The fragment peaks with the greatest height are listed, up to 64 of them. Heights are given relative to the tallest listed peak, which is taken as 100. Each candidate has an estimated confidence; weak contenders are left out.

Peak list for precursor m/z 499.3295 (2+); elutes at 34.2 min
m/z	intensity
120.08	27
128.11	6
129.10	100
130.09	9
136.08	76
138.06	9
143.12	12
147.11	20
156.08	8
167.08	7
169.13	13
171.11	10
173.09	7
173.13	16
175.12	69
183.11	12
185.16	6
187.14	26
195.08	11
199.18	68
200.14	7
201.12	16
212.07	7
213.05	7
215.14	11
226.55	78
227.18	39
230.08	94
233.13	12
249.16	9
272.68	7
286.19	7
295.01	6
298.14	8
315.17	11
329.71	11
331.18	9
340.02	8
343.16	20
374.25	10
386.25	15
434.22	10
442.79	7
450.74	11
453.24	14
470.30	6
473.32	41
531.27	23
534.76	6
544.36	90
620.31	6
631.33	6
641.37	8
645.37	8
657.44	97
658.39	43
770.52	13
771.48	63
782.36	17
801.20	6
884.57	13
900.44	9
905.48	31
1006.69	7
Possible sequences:
  LIINAGIKR: confident, 99%
Modified residues: none | Chemical formula: C45H84N14O11 | Monoisotopic mass: 996.6444 Da | Cleavages seen: 6 of 8 | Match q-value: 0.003 | Protein match: Deoxycytidylate deaminase (Ferpe_1138, H9UCJ6) | Location: 128-136 | Neutral mass: 996.644 Da
Annotation:
175.12 y1
473.32 y4
544.36 y5
272.68 y5++
658.39 y6
329.71 y6++
771.48 y7
386.25 y7++
884.57 y8
442.79 y8++
227.18 b2
286.19 y2-NH3
199.18 a2
Likely co-fragmented peptide: DNILAVAKR, 2+, precursor 500.30. Ions: b2 230.08, b3 343.16, y3 374.25, y6 657.44, y7 770.52

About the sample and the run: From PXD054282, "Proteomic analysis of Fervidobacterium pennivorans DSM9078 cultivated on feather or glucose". Species: Fervidobacterium pennivorans DSM 9078. Recorded for this sample: strain: DSM 9078; genome: CP003260. Proteolysis was carried out with trypsin. The experiment used Orbitrap Exploris 480 as its mass spectrometer.